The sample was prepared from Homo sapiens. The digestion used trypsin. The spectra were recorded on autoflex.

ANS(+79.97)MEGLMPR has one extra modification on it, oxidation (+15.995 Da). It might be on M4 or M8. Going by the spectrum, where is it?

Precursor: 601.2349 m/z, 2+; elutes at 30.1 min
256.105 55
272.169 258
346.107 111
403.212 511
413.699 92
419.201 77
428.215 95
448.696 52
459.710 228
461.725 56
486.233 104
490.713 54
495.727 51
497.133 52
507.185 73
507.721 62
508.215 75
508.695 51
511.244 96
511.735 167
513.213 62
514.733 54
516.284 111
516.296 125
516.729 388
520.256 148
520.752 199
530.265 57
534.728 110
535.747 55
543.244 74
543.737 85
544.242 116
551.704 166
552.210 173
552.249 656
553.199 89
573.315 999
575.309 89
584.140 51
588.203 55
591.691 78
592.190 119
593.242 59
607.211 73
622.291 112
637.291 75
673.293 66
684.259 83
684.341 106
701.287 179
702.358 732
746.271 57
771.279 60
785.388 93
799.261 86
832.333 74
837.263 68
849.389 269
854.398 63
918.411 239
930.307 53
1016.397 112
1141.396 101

A modification at M4 accounts for y3 at 403.212, y5 at 573.315 and y6 at 702.358, whereas one at M8 does not. The location is M4: ANS(+79.97)M(+15.99)EGLMPR.

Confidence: 0.99
Explained peaks: y2 at 272.17, y3 at 403.21, y8-H3PO4++ at 459.71, y8++ at 508.70, y4 at 516.30, y9-H3PO4++ at 516.73, parent-H3PO4++ at 552.25, y5 at 573.32, b6-H3PO4 at 588.20, y6-H2O at 684.34, b7-H3PO4 at 701.29, y6 at 702.36, b7 at 799.26, b8-H3PO4 at 832.33, y7 at 849.39, y8-H3PO4 at 918.41, b8 at 930.31, y8 at 1016.40